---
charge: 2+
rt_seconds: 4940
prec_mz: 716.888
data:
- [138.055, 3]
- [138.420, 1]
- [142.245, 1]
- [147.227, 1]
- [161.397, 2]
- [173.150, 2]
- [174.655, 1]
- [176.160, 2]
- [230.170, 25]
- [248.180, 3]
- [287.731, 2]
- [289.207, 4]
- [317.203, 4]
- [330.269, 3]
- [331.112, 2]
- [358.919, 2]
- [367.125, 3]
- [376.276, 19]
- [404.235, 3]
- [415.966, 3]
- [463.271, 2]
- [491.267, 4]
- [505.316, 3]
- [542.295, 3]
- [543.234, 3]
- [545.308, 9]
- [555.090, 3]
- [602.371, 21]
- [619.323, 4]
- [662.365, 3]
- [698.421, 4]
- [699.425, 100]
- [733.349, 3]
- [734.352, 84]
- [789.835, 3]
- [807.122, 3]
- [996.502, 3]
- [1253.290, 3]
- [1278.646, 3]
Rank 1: [+229.1629]-SSSQDPPEK[+229.1629] [high]
Modifications: a TMT 6/10/11-plex tag on the N-terminus and a TMT 6/10/11-plex tag on K9 | Explained intensity: 79% | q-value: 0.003 | Species: Homo sapiens | Neutral mass: 1431.761 Da | Stretches of unproven order: none
Annotated peaks: 376.276 -> y1+, 505.316 -> y2+, 602.371 -> y3+, 699.425 -> y4+, 317.203 -> b1+, 404.235 -> b2+, 491.267 -> b3+, 619.323 -> b4+, 734.352 -> b5+, 289.207 -> a1+, 463.271 -> a3+, 230.170 -> cleaved tag

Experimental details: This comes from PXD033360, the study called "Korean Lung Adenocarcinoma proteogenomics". Sampled organism(s): Homo sapiens. Conditions of this sample: material: lung tissue; clinical group: never-smoker lung adenocarcinoma without EGFR or ALK alteration; extract: tryptic peptides, high-pH reversed-phase fraction, global proteome; fraction: 19. Digested with trypsin. The peptide ions were fragmented by HCD; the mass spectrometer was Q Exactive.